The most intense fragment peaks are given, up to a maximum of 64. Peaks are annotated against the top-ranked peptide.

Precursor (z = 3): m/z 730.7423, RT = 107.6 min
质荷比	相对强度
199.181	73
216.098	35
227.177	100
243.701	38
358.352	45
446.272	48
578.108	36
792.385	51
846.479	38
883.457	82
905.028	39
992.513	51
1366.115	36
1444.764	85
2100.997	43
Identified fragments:
446.272 → y_4
792.385 → y_8
1444.764 → y_14
883.457 → y_17++
227.177 → b_2
199.181 → a_2
Interpretation: ILVVPSHPELLLSSSGDGTLR
How sure: probable, 90%
Formula: C97H164N26O31 | Theoretical neutral mass: 2189.2056 Da | Precursor mass error: -0.2 ppm | Source protein: tRNA (guanine-N(7)-)-methyltransferase non-catalytic subunit WDR4 (Wdr4, Q9EP82) | Species: Mus musculus | Neutral mass: 2189.205 Da | Residues the ladder does not order: P5-H7, P8-S13, S14-D17, G18-R21

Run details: The specimen is from Mus musculus. Peptides were produced with trypsin as the protease. For these measurements the instrument was Orbitrap Exploris 480 and fragmentation was done by HCD.